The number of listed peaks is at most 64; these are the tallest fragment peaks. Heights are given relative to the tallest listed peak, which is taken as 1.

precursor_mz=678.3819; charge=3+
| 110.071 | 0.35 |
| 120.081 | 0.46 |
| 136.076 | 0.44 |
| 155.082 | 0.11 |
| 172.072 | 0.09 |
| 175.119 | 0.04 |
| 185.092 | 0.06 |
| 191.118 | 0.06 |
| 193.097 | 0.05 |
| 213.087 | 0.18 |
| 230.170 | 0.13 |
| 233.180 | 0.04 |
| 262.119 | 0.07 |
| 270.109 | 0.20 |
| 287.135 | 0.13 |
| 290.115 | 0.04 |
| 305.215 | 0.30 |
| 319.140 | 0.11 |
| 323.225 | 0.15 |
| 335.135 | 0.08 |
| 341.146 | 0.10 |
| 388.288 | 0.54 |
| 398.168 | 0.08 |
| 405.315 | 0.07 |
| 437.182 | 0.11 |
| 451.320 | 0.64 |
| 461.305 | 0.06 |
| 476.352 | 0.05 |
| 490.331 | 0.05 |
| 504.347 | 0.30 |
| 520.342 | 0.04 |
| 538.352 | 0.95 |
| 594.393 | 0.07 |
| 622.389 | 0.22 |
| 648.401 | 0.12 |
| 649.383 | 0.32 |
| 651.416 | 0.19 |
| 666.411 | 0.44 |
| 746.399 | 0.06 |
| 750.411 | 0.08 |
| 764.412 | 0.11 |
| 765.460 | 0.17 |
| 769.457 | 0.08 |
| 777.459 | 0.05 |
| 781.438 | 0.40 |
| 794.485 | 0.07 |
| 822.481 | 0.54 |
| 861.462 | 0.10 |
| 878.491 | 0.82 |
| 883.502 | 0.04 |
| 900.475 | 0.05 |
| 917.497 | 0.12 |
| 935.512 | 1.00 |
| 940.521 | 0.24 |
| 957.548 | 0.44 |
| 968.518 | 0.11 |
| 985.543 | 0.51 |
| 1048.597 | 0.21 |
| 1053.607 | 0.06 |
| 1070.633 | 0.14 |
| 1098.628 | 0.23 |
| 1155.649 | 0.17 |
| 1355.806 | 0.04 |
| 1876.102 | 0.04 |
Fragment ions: y1 (451.320), y2 (538.352), y3 (666.411), y4 (781.438), y5 (878.491), y6 (935.512), y7 (1048.597), b2 (504.347), b3 (651.416), b4 (765.460), b5 (822.481), b6 (985.543), b7 (1098.628), b8 (1155.649), y2-H2O (520.342), y3-H2O (648.401), y3-NH3 (649.383), y4-NH3 (764.412), y5-NH3 (861.462), y6-H2O (917.497), b6-NH3 (968.518), a1 (405.315), a2 (476.352), a5 (794.485), a6 (957.548), a7 (1070.633), internal GP (155.082), internal NG (172.072), internal PD-CO (185.092), internal PD (213.087), internal FN (262.119), internal GPD (270.109), internal FNG (319.140), internal NGY (335.135), internal PDQ (341.146), internal GPDQ (398.168), F immonium (120.081), Y immonium (136.076), tag ion (305.215)
Candidate sequences: {"K(+304.21)AFNGYLGPDQSK(+304.21)": "tentative, 55%", "(+304.21)-KAFNGYLGPDQSK(+304.21)": "tentative, 45%"}
Protein match: S-formylglutathione hydrolase (Esd, B0BNE5)
Location: 186-198
Species: Rattus norvegicus
Measured neutral mass: 2032.124 Da

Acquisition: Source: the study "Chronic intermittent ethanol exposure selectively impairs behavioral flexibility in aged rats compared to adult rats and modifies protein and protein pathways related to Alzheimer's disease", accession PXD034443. This one is from Rattus norvegicus. Sample details: material: hippocampus; time: young adult (8 weeks old at start); tmt mix: ethanol gavage and water gavage rats; fraction: 6. Enzymatic digestion was performed using trypsin. What were the spectra measured on? Q Exactive HF.